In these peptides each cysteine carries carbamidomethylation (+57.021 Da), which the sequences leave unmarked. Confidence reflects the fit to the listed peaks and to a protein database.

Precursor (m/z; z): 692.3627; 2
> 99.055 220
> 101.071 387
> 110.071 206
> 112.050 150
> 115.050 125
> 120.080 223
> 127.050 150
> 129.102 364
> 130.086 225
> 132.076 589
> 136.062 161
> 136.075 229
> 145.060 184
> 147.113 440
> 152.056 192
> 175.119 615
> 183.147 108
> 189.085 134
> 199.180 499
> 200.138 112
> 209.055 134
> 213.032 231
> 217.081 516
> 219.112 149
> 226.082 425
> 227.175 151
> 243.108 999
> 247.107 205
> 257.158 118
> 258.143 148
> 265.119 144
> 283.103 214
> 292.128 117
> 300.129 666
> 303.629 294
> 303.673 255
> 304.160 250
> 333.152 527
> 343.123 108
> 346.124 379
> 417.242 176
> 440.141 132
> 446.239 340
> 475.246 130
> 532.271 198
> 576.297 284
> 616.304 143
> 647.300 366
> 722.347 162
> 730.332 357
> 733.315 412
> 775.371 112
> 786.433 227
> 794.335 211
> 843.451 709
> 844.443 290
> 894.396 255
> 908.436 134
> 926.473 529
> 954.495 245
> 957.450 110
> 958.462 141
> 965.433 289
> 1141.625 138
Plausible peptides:
- NQGLQGPLTAEQK 0.99
Chemical formula: C58H98N18O21 | Monoisotopic mass: 1382.7154 Da | Matched intensity: 33% | Bond coverage: 7 of 12 | Source protein: Pre-mRNA-splicing factor CWC25 homolog (CWC25, Q9NXE8) | Position in protein: 237-249 | Protein's organism: Homo sapiens | Order not fixed by the main ion series: N1-Q2, L4-Q5, P7-L8, A10-Q12
Annotated peaks:
101.071  imm. Q
129.102  y1-H2O
130.086  y1-NH3
147.113  y1
226.082  b2-NH3
243.108  b2
257.158  y2-H2O
258.143  y2-NH3
283.103  b3-NH3
300.129  b3
475.246  y4
576.297  y5
786.433  y7
843.451  y8
954.495  y9-NH3
1141.625  y11
Another precursor seems to contribute: GSTDNLM(+15.99)DDIER [z=2] - b2 145.060, y1 175.119, y2 304.160, y3 417.242, y4 532.271, y5 647.300, y6 794.335

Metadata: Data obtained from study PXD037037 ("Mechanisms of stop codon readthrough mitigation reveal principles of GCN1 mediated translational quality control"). Species listed for the study: Caenorhabditis elegans and Homo sapiens. Cleavage enzyme: trypsin. Instrument: Q Exactive HF; fragmentation: HCD.